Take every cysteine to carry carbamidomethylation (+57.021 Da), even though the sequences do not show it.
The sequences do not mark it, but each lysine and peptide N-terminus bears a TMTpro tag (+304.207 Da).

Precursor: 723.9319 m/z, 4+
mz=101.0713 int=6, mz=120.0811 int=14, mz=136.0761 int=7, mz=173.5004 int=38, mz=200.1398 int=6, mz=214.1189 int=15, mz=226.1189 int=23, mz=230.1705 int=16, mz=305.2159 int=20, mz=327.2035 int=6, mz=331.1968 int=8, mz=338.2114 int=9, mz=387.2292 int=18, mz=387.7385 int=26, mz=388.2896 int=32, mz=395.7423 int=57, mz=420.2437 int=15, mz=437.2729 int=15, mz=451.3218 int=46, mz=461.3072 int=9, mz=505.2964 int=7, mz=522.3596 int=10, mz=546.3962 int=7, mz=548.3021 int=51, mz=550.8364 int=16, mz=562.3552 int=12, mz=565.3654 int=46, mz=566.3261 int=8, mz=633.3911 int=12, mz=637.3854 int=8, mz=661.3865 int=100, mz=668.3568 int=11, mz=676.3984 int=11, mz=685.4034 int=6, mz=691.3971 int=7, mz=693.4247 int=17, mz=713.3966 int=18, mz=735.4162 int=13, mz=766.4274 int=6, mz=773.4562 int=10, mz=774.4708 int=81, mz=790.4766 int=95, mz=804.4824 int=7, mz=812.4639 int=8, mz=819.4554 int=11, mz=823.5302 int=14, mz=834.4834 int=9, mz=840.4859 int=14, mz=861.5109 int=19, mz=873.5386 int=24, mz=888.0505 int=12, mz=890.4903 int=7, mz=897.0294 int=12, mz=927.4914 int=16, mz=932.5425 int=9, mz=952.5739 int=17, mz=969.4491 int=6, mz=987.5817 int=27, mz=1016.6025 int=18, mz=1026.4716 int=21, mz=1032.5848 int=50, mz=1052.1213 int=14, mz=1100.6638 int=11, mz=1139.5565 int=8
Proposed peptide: DQLIVNLLKEEQAPQNK
Estimated confidence: 0.99
Formula: C110[13C]21H221N27[15N]6O38
Calculated monoisotopic mass: 2891.6902 Da
Mass error: +2.9 ppm
Bonds covered: 16 of 16
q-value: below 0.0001
From protein: L-lactate dehydrogenase A chain (Ldha, P06151)
Position in protein: 6-22
Organism: Mus musculus
Precursor neutral mass: 2891.698 Da
Order not fixed by the main ion series: none
Annotated peaks: {"101.07": "Imm-Q", "214.12": "int. VN", "226.12": "int. PQ", "305.22": "intact tag", "327.20": "int. IVN", "387.23": "y4-NH3++", "395.74": "y4++", "420.24": "b1", "451.32": "y1", "546.40": "int. LK", "548.30": "b2", "562.36": "int. KE", "565.37": "y2", "633.39": "a3", "661.39": "b3", "676.40": "y3-NH3", "691.40": "int. KEE", "693.42": "y3", "773.46": "y4-NH3", "774.47": "b4", "790.48": "y4", "804.48": "int. LKEE", "819.46": "int. KEEQ", "823.53": "b9++", "840.49": "y9++", "861.51": "y5", "873.54": "b5", "888.05": "b10++", "897.03": "y10++", "952.57": "b11++", "987.58": "b6", "1016.60": "b12++", "1052.12": "b13++", "1100.66": "b7"}
Likely interfering peptide: AEYEGDGIPTVFVSVAGR/3 at m/z 724.38, with b2 505.30, b3 668.36, y7 735.42, y8 834.48, b6 969.45, b7 1026.47, y10 1032.58, b8 1139.56

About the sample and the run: The sample was prepared from Mus musculus. Protein cleavage by trypsin. These are HCD spectra acquired on Orbitrap Fusion.